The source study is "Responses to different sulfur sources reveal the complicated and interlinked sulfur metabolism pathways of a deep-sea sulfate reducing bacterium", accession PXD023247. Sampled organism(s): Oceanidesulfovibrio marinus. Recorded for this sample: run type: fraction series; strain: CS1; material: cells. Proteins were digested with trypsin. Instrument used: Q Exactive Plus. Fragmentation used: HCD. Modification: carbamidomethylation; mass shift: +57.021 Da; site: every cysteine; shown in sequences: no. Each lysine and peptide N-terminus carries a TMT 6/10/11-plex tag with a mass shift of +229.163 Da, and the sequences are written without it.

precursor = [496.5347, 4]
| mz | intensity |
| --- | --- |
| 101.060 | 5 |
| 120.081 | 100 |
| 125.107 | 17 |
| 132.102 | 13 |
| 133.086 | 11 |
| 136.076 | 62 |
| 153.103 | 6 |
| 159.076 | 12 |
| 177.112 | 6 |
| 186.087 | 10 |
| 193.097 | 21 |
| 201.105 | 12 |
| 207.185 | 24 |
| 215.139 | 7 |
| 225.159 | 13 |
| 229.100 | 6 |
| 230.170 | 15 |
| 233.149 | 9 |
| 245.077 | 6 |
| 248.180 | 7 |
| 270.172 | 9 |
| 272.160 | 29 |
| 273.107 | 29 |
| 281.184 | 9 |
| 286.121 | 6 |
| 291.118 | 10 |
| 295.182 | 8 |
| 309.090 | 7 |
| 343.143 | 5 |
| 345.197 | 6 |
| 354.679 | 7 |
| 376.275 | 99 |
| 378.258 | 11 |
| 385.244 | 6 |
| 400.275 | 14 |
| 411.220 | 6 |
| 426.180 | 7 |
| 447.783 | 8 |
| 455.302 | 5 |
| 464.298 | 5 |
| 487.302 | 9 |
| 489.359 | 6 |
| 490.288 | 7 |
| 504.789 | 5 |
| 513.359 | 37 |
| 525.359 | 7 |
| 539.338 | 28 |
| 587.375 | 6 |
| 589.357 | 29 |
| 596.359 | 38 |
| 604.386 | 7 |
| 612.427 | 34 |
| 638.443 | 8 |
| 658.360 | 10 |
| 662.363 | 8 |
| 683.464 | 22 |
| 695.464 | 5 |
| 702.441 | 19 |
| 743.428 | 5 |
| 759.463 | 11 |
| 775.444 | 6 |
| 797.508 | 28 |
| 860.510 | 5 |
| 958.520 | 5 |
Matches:
1. VALVANPMGGTFGYK [very high]
Modified residues: only the fixed ones
Elemental formula: C86[13C]8H149N19[15N]2O23S
Calculated monoisotopic mass: 1982.1065 Da
Precursor mass error: +1.6 ppm
Matched intensity: 55%
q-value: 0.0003
Taxon: Oceanidesulfovibrio marinus
Observed mass: 1982.110 Da
Assignments:
- 376.275: y1
- 539.338: y2
- 270.172: y2++
- 596.359: y3
- 743.428: y4
- 958.520: y7
- 400.275: b2
- 513.359: b3
- 612.427: b4
- 683.464: b5
- 797.508: b6
- 159.076: GT internal
- 186.087: AN internal
- 201.105: PM-CO internal
- 229.100: PM internal
- 286.121: PMG internal
- 343.143: NPM internal
- 120.081: immonium F
- 136.076: immonium Y
- 230.170: intact tag